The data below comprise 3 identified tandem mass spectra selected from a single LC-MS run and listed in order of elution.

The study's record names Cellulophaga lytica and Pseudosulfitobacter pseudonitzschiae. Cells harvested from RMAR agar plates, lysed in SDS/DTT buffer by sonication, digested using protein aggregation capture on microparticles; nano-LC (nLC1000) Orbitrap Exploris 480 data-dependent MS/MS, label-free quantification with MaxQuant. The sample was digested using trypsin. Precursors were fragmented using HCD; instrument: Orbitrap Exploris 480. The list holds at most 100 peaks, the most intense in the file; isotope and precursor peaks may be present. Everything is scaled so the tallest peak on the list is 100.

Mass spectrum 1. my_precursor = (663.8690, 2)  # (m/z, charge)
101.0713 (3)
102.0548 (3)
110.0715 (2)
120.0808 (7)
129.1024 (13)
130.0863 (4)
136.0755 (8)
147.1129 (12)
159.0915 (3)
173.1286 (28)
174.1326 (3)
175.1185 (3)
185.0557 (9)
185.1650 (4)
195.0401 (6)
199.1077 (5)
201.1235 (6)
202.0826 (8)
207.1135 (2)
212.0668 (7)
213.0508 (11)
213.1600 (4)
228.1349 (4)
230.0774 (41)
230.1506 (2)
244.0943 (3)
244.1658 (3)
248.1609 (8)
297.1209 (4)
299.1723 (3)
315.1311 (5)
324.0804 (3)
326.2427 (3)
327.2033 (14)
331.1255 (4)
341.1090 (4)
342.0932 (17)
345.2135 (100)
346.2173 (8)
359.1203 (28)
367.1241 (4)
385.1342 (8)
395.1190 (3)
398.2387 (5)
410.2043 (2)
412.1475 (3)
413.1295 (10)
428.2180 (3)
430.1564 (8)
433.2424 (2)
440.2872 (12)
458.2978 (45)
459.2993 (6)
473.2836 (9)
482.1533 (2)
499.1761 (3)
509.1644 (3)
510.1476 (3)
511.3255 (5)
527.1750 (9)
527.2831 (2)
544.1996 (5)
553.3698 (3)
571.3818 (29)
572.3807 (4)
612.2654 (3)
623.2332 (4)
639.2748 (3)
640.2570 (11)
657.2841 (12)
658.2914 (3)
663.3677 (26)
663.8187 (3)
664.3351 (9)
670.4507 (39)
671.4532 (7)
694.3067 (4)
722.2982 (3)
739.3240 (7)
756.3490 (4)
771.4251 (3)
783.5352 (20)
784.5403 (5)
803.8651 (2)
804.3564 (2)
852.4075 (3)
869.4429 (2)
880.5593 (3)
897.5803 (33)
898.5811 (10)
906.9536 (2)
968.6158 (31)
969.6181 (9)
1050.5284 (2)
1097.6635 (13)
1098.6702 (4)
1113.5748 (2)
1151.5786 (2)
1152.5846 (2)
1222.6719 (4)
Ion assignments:
m/z 147.1129: y1+
m/z 248.1609: y2+
m/z 345.2135: y3+
m/z 458.2978: y4+
m/z 571.3818: y5+
m/z 670.4507: y6+
m/z 783.5352: y7+
m/z 897.5803: y8+
m/z 968.6158: y9+
m/z 1097.6635: y10+
m/z 230.0774: b2+
m/z 359.1203: b3+
m/z 430.1564: b4+
m/z 544.1996: b5+
m/z 657.2841: b6+
m/z 756.3490: b7+
m/z 869.4429: b8+
m/z 129.1024: y1-H2O+
m/z 130.0863: y1-NH3+
m/z 230.1506: y2-H2O+
m/z 327.2033: y3-H2O+
m/z 440.2872: y4-H2O+
m/z 553.3698: y5-H2O+
m/z 880.5593: y8-NH3+
m/z 212.0668: b2-H2O+
m/z 213.0508: b2-NH3+
m/z 341.1090: b3-H2O+
m/z 342.0932: b3-NH3+
m/z 412.1475: b4-H2O+
m/z 413.1295: b4-NH3+
m/z 527.1750: b5-NH3+
m/z 639.2748: b6-H2O+
m/z 640.2570: b6-NH3+
m/z 739.3240: b7-NH3+
m/z 852.4075: b8-NH3+
m/z 202.0826: a2+
m/z 331.1255: a3+
m/z 185.1650: internal LV-CO
m/z 199.1077: internal PT
m/z 213.1600: internal LV
m/z 228.1349: internal NL
m/z 244.0943: internal NE
m/z 297.1209: internal NEA-H2O
m/z 299.1723: internal ANL
m/z 315.1311: internal NEA
m/z 326.2427: internal LVI
m/z 398.2387: internal ANLV
m/z 102.0548: imm(E)
m/z 346.2173: y3+ isotope
m/z 459.2993: y4+ isotope
m/z 572.3807: y5+ isotope
m/z 658.2914: b6+ isotope
m/z 671.4532: y6+ isotope
m/z 784.5403: y7+ isotope
m/z 898.5811: y8+ isotope
m/z 969.6181: y9+ isotope
m/z 1098.6702: y10+ isotope
Putative peptide: DNEANLVILPTK
ID confidence: 0.99
Modifications: none
Monoisotopic mass: 1325.7191 Da
Matched intensity: 76%
Residues the ladder does not order: D1-N2

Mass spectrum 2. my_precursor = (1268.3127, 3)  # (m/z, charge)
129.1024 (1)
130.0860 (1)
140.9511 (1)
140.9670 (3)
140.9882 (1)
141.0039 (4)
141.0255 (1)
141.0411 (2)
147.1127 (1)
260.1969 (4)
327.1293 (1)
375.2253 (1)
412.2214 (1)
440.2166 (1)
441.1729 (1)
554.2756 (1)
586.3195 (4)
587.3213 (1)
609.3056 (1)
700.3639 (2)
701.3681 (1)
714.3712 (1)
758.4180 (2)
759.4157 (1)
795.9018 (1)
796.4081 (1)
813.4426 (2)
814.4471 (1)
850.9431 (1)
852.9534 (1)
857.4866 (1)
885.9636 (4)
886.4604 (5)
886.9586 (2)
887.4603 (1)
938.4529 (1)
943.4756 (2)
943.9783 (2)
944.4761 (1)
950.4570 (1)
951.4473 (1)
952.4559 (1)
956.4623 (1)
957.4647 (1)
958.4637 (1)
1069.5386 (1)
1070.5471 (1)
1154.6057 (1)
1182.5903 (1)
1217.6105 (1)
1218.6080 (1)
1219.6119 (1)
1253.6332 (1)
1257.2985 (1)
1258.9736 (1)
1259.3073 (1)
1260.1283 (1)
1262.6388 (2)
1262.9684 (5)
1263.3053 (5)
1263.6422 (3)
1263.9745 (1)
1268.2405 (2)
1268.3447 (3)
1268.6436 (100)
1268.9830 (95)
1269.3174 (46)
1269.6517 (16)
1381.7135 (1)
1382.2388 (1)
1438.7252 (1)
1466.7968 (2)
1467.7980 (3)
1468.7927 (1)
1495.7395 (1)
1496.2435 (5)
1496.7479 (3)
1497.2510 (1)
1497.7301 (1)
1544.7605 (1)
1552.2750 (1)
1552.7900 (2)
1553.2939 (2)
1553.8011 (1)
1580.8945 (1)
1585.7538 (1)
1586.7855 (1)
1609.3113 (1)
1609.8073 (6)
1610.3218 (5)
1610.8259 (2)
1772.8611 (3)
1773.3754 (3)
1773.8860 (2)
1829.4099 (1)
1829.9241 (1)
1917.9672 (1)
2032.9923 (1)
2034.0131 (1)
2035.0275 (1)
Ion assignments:
m/z 147.1127: y1+
m/z 260.1969: y2+
m/z 375.2253: y3+
m/z 586.3195: y5+
m/z 700.3639: y6+
m/z 813.4426: y7+
m/z 885.9636: y16++
m/z 943.4756: y17++
m/z 1217.6105: b12+
m/z 609.3056: b12++
m/z 714.3712: b14++
m/z 795.9018: b15++
m/z 1917.9672: b18+
m/z 2032.9923: b19+
m/z 1495.7395: b28++
m/z 1552.2750: b29++
m/z 1609.3113: b30++
m/z 129.1024: y1-H2O+
m/z 130.0860: y1-NH3+
m/z 796.4081: y7-NH3+
m/z 1438.7252: y13-NH3+
m/z 1262.6388: parent-NH3+++
m/z 327.1293: internal PND
m/z 440.2166: internal DINP
m/z 441.1729: internal NPND
m/z 587.3213: y5+ isotope
m/z 701.3681: y6+ isotope
m/z 814.4471: y7+ isotope
m/z 886.4604: y16++ isotope
m/z 886.9586: y16++ 2nd isotope
m/z 887.4603: y16++ 3rd isotope
m/z 943.9783: y17++ isotope
m/z 944.4761: y17++ 2nd isotope
m/z 1218.6080: b12+ isotope
m/z 1219.6119: b12+ 2nd isotope
m/z 1262.9684: parent-NH3+++ isotope
m/z 1263.3053: parent-NH3+++ 2nd isotope
m/z 1263.6422: parent-NH3+++ 3rd isotope
m/z 1496.2435: b28++ isotope
m/z 1496.7479: b28++ 2nd isotope
m/z 1497.2510: b28++ 3rd isotope
Putative peptide: IRGFGSVNGSQNPLYIVDDAPFRGSLNDINPNDIK
ID confidence: 0.90
Modifications: none
Monoisotopic mass: 3801.9075 Da
Matched intensity: 18%
Residues the ladder does not order: I1-N12, P13-L14, I16-D18, A20-D28, P31-N32

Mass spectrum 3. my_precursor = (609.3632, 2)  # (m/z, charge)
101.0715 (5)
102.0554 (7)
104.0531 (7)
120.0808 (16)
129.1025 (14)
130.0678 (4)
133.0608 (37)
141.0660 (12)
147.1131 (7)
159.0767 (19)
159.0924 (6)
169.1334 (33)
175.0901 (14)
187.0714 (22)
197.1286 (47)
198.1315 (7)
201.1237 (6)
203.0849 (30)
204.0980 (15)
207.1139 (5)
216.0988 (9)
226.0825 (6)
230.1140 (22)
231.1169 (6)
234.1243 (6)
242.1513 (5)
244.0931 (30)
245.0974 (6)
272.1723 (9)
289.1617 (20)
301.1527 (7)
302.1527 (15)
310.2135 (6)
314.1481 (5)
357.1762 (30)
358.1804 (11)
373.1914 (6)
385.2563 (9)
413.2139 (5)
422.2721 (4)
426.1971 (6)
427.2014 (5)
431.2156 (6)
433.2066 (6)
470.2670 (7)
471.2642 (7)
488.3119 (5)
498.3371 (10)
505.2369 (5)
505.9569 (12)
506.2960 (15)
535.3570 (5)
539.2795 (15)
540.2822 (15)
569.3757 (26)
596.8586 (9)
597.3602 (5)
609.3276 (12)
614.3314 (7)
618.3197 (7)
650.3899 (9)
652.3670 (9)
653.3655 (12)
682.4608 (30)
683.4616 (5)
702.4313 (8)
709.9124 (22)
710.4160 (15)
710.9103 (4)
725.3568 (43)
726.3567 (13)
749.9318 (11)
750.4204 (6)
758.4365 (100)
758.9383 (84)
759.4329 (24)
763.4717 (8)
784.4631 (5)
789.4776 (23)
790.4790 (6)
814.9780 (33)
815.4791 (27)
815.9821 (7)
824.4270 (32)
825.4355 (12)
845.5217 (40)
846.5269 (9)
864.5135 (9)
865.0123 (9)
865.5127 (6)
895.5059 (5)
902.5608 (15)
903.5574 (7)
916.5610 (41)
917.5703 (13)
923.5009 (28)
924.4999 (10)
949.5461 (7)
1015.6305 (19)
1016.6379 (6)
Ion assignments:
m/z 272.1723: y2+
m/z 385.2563: y3+
m/z 498.3371: y4+
m/z 569.3757: y5+
m/z 682.4608: y6+
m/z 845.5217: y7+
m/z 916.5610: y8+
m/z 1015.6305: y9+
m/z 203.0849: b2+
m/z 302.1527: b3+
m/z 373.1914: b4+
m/z 175.0901: a2+
m/z 242.1513: internal AVA
m/z 104.0531: imm(M)
m/z 683.4616: y6+ isotope
m/z 846.5269: y7+ isotope
m/z 917.5703: y8+ isotope
m/z 1016.6379: y9+ isotope
Putative peptide: MAVAYLALLPR
ID confidence: 0.90
Modifications: none
Monoisotopic mass: 1216.7002 Da
Matched intensity: 20%
Residues the ladder does not order: M1-A2, P10-R11
Probable co-eluting peptide: GENFDANEWIDLFKK [z=3] - y1+ 147.1131, b2+ 187.0714, y4+ 535.3570, y5+ 650.3899, y6+ 763.4717, y7+ 949.5461